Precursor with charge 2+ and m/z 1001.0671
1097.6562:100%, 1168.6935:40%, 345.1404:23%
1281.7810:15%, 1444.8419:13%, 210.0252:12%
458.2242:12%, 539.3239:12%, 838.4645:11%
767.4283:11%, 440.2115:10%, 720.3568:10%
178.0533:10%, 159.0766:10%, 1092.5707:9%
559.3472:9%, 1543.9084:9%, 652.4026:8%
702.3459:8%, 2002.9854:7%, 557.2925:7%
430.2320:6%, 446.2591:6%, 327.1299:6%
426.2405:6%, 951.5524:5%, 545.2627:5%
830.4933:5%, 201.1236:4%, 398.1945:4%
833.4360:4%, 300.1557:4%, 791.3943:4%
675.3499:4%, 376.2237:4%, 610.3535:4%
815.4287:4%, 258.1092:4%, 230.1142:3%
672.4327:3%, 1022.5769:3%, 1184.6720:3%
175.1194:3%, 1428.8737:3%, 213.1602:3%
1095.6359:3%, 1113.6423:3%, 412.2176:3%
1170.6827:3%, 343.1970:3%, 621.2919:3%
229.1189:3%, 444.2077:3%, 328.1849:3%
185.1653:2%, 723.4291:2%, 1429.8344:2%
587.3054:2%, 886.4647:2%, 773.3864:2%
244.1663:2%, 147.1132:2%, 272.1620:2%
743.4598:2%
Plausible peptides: unidentified

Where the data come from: The study covers Chlamydomonas reinhardtii and Saccharomyces cerevisiae. The sample: material: cell lysate; medium: full medium with 2% glucose; extract: GFP-Trap co-immunoprecipitation, on-bead tryptic digest. Proteolytic enzyme: trypsin. The peptides were measured on Q Exactive HF. The software merged each recognised isotope cluster into one peak at charge 1.